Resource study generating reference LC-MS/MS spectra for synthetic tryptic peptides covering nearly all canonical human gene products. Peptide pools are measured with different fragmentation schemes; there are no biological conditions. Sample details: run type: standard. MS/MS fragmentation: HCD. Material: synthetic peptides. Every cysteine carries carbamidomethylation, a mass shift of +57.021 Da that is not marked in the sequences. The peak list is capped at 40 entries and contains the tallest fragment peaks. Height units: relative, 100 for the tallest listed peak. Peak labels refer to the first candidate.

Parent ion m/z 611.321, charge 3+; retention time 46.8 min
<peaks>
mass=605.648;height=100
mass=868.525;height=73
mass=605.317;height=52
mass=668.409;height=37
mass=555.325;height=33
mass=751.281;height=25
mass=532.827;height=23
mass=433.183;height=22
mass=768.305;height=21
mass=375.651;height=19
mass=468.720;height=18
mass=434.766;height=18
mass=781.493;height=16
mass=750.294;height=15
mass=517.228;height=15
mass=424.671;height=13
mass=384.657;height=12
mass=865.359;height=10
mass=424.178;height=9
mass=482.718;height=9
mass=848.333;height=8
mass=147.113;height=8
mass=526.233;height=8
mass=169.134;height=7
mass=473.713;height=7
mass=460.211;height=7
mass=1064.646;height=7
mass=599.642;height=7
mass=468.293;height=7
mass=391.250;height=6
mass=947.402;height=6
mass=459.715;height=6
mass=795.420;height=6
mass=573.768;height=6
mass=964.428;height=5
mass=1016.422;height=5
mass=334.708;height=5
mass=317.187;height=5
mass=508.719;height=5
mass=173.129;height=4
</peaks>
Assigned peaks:
147.113: y1
468.293: y4
555.325: y5
668.409: y6
334.708: y6²⁺
781.493: y7
391.250: y7²⁺
868.525: y8
434.766: y8²⁺
1064.646: y10
532.827: y10²⁺
795.420: y14²⁺
768.305: b6
384.657: b6²⁺
865.359: b7
433.183: b7²⁺
964.428: b8
482.718: b8²⁺
526.233: b9²⁺
750.294: b6-H2O
751.281: b6-NH3
375.651: b6-H2O²⁺
848.333: b7-NH3
424.178: b7-H2O²⁺
424.671: b7-NH3²⁺
947.402: b8-NH3
473.713: b8-H2O²⁺
517.228: b9-H2O²⁺
573.768: b10-H2O²⁺
605.317: prec-H2O³⁺
605.648: prec-NH3³⁺
Top hit: QNSHWDPVSLISHALK (prob. 99%)
Modifications: none
Elemental formula: C82H126N24O24